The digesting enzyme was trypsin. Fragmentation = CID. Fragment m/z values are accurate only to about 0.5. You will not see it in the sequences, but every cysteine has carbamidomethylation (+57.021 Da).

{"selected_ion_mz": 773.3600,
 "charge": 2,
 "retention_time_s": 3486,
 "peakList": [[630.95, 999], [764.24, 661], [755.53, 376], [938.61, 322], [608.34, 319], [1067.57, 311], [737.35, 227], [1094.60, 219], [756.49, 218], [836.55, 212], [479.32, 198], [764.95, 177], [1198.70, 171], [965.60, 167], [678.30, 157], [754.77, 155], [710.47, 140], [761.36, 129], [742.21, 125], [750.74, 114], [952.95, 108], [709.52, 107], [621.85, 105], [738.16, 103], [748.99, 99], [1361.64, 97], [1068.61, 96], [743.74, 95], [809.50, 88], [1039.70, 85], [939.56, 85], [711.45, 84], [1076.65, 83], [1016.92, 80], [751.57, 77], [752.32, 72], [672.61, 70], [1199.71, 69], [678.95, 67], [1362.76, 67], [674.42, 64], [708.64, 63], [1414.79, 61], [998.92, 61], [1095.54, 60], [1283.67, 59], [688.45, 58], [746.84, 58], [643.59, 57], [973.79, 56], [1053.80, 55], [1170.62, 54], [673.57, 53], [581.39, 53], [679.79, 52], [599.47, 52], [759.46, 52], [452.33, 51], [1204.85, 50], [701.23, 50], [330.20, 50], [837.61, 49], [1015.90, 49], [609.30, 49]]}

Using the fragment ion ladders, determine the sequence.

A precursor at m/z 773.3600 with charge 2+ means a neutral mass of 1544.705 Da.

The y-ion series, read from the C-terminus, with a start of 19.018 (water plus a proton):
y(n) 479.32: +460.30 = a stretch of undetermined residues
y(n) 608.34: +129.02 = E
y(n) 737.35: +129.01 = E
y(n) 836.55: +99.20 = V
y(n) 965.60: +129.05 = E
y(n) 1094.60: +129.00 = E
Last y ion to MH+: 451.11 = a stretch of undetermined residues

b ions: N-terminus first, starting mass one proton (1.007):
b(n) 452.33: +451.32 = a stretch of undetermined residues
b(n) 581.39: +129.06 = E
b(n) 710.47: +129.08 = E
b(n) 809.50: +99.03 = V
b(n) 938.61: +129.11 = E
b(n) 1067.57: +128.96 = E
b(n) 1198.70: +131.13 = M
b(n) 1361.64: +162.94 = Y
Difference between MH+ less water and the last b ion: 166.06 = a stretch of undetermined residues

From these steps alone: [gap 451.32]EEVEEMY[gap 166.06].

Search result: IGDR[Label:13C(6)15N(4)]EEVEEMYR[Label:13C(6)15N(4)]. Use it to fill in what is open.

The gap of 451.32 is IGDR[Label:13C(6)15N(4)], calculated 451.242.
The gap of 166.06 is R[Label:13C(6)15N(4)], calculated 166.109.
Whole peptide: calculated 1544.704 Da, measured 1544.705.

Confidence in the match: 99%
Annotated peaks: 452.33 -> b_4, 479.32 -> y_3, 581.39 -> b_5, 608.34 -> y_4, 609.30 -> y_4 iso1, 630.95 -> y_9++, 688.45 -> y_10++, 710.47 -> b_6, 711.45 -> b_6 iso1, 737.35 -> y_5, 738.16 -> y_5 iso1, 764.24 -> prec-H2O++, 809.50 -> b_7, 836.55 -> y_6, 837.61 -> y_6 iso1, 938.61 -> b_8, 939.56 -> b_8 iso1, 965.60 -> y_7, 1067.57 -> b_9, 1068.61 -> b_9 iso1, 1076.65 -> y_8-H2O, 1094.60 -> y_8, 1095.54 -> y_8 iso1, 1170.62 -> a_10, 1198.70 -> b_10, 1199.71 -> b_10 iso1, 1361.64 -> b_11, 1362.76 -> b_11 iso1, 1414.79 -> y_11-H2O